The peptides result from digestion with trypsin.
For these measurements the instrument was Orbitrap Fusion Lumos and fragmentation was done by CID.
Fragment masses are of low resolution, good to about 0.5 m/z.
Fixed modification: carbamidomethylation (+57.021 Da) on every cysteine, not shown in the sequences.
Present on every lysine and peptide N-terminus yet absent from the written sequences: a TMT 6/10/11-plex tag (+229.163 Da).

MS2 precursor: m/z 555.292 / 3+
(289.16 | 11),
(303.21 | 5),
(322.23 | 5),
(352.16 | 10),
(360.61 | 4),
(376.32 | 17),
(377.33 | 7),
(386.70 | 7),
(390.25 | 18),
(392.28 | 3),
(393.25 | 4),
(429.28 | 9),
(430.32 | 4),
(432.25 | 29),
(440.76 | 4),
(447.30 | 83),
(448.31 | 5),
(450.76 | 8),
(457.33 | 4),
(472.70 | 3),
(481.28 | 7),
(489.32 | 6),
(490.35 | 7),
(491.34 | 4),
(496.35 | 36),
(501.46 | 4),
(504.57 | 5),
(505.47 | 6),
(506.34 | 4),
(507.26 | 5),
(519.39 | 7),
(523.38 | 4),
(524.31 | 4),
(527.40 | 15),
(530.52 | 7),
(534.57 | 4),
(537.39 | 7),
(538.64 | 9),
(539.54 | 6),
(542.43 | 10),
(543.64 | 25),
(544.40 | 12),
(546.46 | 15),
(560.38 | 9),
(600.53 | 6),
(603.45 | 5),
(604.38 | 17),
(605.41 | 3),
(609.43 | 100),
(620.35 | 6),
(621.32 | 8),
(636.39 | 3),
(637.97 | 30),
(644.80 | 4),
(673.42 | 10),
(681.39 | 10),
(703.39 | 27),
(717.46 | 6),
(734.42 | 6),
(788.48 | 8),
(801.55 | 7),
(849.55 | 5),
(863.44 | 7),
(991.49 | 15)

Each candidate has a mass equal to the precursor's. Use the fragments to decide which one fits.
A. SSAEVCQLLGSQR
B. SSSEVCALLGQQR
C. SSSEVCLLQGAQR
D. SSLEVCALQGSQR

A fits best. Matched b and y ion counts: 12 for A, 4 for B, 4 for C and 3 for D.

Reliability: 99%
Peak annotations: 609.43 b9++, 447.30 y4+, 496.35 b7++, 637.97 b10++, 432.25 b6++, 703.39 b5+, 390.25 y3+, 376.32 a2+, 604.38 b4+, 991.49 b7+, 289.16 a1+, 673.42 y6+, 681.39 b11++, 542.43 y5-H2O+, 429.28 y4-H2O+, 560.38 y5+, 481.28 y8++, 801.55 y7+, 863.44 b6+, 448.31 y4+ iso1, 303.21 y2+, 457.33 b3-H2O+, 605.41 b4+ iso1